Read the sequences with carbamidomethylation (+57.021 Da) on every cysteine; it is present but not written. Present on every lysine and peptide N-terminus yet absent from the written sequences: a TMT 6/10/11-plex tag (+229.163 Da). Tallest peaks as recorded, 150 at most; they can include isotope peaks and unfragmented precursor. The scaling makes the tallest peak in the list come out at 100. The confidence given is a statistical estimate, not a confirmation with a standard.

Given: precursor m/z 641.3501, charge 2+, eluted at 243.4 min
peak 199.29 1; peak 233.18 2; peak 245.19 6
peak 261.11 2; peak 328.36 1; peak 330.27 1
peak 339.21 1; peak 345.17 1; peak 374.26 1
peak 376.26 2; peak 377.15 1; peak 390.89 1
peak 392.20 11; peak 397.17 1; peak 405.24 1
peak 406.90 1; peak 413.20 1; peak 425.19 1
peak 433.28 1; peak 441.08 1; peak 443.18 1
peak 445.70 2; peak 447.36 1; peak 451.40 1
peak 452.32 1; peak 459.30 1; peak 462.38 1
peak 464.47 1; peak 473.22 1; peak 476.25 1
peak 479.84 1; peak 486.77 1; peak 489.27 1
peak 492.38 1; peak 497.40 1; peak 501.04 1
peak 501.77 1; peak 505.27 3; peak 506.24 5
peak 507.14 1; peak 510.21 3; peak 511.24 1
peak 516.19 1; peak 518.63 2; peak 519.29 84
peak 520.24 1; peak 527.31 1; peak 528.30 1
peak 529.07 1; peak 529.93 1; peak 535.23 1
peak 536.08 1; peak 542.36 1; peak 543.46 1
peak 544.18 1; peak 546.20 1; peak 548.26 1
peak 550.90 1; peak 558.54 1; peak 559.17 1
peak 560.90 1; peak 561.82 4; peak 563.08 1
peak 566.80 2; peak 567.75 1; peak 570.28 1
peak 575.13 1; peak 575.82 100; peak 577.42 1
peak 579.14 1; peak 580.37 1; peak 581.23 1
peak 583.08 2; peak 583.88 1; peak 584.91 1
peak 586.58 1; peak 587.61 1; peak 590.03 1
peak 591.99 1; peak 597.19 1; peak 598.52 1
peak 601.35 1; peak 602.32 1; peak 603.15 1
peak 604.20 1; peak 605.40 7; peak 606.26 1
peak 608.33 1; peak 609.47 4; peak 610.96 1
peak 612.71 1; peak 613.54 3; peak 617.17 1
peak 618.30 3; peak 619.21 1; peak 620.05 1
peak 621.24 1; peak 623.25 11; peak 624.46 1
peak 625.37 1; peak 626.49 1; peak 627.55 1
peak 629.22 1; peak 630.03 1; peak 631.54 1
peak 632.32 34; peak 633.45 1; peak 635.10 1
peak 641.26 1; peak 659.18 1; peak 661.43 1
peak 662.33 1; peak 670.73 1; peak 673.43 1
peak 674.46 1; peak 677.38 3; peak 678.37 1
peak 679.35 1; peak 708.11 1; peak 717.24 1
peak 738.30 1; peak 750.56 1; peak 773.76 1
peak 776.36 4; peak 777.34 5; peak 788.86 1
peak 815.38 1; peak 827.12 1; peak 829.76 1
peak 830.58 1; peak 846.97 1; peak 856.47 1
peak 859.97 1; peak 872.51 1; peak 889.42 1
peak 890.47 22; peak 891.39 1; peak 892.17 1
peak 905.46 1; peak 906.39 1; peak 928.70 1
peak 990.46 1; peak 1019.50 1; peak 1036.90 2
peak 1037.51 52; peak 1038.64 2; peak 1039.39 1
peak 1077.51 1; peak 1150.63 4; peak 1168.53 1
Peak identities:
y2 +LI: 245.19
y3 +M[+15.9949]: 392.20
y4 +I: 505.27
y6 +GD: 677.38
y7 +V: 776.36
b2 +FE: 506.24
b3 +V: 605.40
b5 +GD: 777.34
b6 +I: 890.47
b7 +M[+15.9949]: 1037.51
b8 +L: 1150.63
p-H2O²⁺: 632.32
b2+i: 507.14
b3+i: 606.26
y6+i: 678.37
b6+i: 891.39
b7+i: 1038.64
Sequence: FEVGDIM[+15.9949]LI 99%
Mods: oxidation on M7
Calculated mass: 1280.6889 Da
Explained intensity: 35%
Backbone bonds with an ion: 6 of 8
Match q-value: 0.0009
Source protein: Purine nucleoside phosphorylase (Pnp, P85973)
Protein positions: 124-132
Measured neutral mass: 1280.686 Da
Specificity: one end was not made by the enzyme
Residues whose order the peaks leave open: F1-E2, G4-D5

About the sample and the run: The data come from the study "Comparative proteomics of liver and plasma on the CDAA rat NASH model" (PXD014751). The biological source of the sample is Rattus norvegicus. Experimental condition: strain: Han Wistar (RjHan:WI); time: 12 weeks on diet; diet: CDAA and CSAA animals mixed in one TMT plex. Digest: trypsin. The mass spectrometer used was Orbitrap Fusion Lumos, with CID as the fragmentation method. MS2 resolution: low (0.5 m/z tolerance).